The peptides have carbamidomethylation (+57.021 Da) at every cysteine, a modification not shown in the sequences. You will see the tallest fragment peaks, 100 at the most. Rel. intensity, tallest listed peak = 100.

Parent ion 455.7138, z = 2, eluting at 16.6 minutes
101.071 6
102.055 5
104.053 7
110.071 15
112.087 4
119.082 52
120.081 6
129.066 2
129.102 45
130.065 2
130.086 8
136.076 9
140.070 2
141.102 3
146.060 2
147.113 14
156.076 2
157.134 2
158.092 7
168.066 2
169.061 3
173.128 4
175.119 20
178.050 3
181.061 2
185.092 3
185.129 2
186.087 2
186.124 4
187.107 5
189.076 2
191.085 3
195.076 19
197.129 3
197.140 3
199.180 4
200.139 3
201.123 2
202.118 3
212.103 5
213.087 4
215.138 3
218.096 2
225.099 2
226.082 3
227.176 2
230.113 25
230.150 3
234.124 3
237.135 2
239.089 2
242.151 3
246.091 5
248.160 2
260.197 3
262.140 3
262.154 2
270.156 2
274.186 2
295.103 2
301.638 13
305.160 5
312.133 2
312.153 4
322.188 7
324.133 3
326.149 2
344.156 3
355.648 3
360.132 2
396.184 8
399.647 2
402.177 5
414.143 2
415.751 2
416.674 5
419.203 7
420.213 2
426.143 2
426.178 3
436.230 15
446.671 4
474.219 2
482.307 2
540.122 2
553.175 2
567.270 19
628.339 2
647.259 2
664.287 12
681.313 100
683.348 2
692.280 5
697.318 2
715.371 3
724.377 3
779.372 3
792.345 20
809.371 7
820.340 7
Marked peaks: Imm-Q = 101.071, Imm-M = 104.053, Imm-R-NH3 = 112.087, Imm-F = 120.081, y1-NH3 = 158.092, y1 = 175.119, a2 = 202.118, b2-H2O = 212.103, b2-NH3 = 213.087, NM-CO internal = 218.096, b2 = 230.113, NM internal = 246.091, y2-NH3 = 305.160, y2 = 322.188, b3-H2O = 326.149, b3 = 344.156, NMN internal = 360.132, y3-NH3 = 419.203, y3 = 436.230, y4 = 567.270, y5-NH3 = 664.287, y5 = 681.313, y6-NH3 = 792.345, y6 = 809.371
Likeliest peptide: TQNMNFR 99%
PTMs: none
Elemental formula: C37H59N13O12S
Mass error: +0.4 ppm
Explained intensity: 44%
Backbone bonds with an ion: 6 of 6
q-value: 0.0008
Cleavage: one end was not made by the enzyme

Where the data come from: Sampled organism(s): Xenopus laevis. The sample: material: calvaria bone (frontoparietal); time: stage NF60 (metamorphic tadpole). The proteins had been digested by trypsin. Precursors were fragmented using HCD; instrument: Q Exactive HF-X.